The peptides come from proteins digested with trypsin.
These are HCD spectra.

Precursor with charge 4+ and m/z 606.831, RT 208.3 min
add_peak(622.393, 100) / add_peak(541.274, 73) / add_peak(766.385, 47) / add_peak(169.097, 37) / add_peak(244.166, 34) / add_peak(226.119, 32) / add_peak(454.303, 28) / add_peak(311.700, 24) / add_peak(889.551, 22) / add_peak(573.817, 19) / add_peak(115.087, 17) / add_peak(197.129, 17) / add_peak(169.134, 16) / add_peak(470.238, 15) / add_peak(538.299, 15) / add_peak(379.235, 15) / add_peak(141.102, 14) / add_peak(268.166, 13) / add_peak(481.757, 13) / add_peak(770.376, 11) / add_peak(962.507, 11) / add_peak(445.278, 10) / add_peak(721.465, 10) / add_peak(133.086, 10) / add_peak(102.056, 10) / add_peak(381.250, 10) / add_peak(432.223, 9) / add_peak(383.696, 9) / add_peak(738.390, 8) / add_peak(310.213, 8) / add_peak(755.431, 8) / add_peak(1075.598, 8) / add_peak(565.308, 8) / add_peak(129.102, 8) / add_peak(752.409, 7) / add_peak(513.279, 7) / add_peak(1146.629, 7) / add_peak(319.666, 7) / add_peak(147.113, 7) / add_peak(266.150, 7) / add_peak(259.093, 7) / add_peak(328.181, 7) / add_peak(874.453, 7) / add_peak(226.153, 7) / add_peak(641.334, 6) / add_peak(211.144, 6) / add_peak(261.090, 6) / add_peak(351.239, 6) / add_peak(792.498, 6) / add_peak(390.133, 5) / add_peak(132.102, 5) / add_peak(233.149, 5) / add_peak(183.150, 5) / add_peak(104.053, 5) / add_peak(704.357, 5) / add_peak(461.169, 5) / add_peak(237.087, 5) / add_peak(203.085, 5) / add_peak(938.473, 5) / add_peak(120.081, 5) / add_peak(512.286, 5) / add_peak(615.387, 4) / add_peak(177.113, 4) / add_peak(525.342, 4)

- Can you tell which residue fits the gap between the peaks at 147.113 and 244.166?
  The gap comes to 97.053. The residue that fits is proline (P), residue mass 97.053.

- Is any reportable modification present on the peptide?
  No, none.

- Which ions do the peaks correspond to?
  147.11 -> y1+, 244.17 -> y2+, 454.30 -> y4+, 525.34 -> y5+, 622.39 -> y6+, 311.70 -> y6++, 721.47 -> y7+, 792.50 -> y8+, 889.55 -> y9+, 445.28 -> y9++, 470.24 -> b4+, 541.27 -> b5+, 319.67 -> b6++, 766.39 -> b7+, 383.70 -> b7++, 432.22 -> b8++, 962.51 -> b9+, 481.76 -> b9++, 1075.60 -> b10+, 538.30 -> b10++, 1146.63 -> b11+, 573.82 -> b11++, 129.10 -> y1-H2O+, 226.15 -> y2-H2O+, 565.31 -> b11-NH3++, 513.28 -> a5+, 738.39 -> a7+, 141.10 -> internal AP-CO, 169.10 -> internal AP, 169.13 -> internal PV-CO, 183.15 -> internal PL-CO, 197.13 -> internal PV, 203.09 -> internal AM, 211.14 -> internal PL, 226.12 -> internal PQ, 259.09 -> internal EE, 261.09 -> internal ME, 266.15 -> internal PAP, 268.17 -> internal PAV, 310.21 -> internal PVI, 379.24 -> internal PAPL, 381.25 -> internal PVIA, 390.13 -> internal MEE, 461.17 -> internal AMEE, 641.33 -> internal PVIAME, 102.06 -> immonium E, 104.05 -> immonium M

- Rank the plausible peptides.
  - RSPEAPQPVIAMEEPAVPAPLPK (very strong)

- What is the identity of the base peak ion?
  The m/z 622.393 peak is y6+, meaning the last 6 residues (PAPLPK), charge 1+.

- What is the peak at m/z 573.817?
  For m/z 573.817, the assignment is b11++: the first 11 residues (RSPEAPQPVIA), charge 2+.

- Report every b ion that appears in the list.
  b4, b5, b6, b7, b8, b9, b10 and b11.